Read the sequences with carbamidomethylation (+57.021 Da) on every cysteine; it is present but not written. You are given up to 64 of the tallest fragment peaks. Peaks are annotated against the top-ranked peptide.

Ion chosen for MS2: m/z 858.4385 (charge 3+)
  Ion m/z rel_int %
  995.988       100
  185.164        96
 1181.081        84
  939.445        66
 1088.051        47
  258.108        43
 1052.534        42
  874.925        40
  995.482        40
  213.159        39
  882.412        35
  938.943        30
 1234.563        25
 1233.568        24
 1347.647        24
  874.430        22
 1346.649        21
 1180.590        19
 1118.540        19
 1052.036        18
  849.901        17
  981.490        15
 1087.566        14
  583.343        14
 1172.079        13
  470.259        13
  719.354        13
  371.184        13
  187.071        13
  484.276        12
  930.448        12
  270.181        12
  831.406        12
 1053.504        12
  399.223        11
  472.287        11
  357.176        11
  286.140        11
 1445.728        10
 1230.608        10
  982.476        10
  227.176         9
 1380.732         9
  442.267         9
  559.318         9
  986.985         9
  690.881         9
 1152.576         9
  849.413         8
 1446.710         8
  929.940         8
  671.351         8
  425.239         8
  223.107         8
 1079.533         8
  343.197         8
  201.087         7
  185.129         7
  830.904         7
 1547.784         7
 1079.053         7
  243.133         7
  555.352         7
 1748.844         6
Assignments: internal-AL (185.129) | a2 (185.164) | internal-GE (187.071) | internal-EA (201.087) | b2 (213.159) | internal-LL (227.176) | internal-LE (243.133) | internal-GEA (258.108) | b3 (270.181) | internal-VGE (286.140) | internal-VGEA (357.176) | b4 (399.223) | a5 (442.267) | b5 (470.259) | y4 (472.287) | a6 (555.352) | y5 (559.318) | b6 (583.343) | y6 (719.354) | y14++ (831.406) | y15++ (874.925) | y7 (882.412) | y16-H2O++ (930.448) | y16++ (939.445) | y8 (981.490) | y17-H2O++ (986.985) | y17++ (995.988) | y18++ (1052.534) | y19-H2O++ (1079.053) | y19-NH3++ (1079.533) | y19++ (1088.051) | y9 (1118.540) | y20++ (1152.576) | y21-H2O++ (1172.079) | y21++ (1181.081) | y22++ (1230.608) | y10 (1233.568) | y10 M+1 (1234.563) | y11 (1346.649) | y11 M+1 (1347.647) | y12 (1445.728) | y15 (1748.844)
Proposed peptide: LVGEALLESN[Deamidated]TVIDHVYCSPSLR
Probability correct: 65%
Other candidates: LVGEALLESNTVIDHVYCSPSLR picked at isotope +1 (25%)
The 1 Da shift has two readings: isotope or deamidation.

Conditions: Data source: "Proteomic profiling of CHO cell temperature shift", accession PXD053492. This one is from Cricetulus griseus. The peptides result from digestion with trypsin. Instrument: Orbitrap Eclipse; fragmentation: HCD.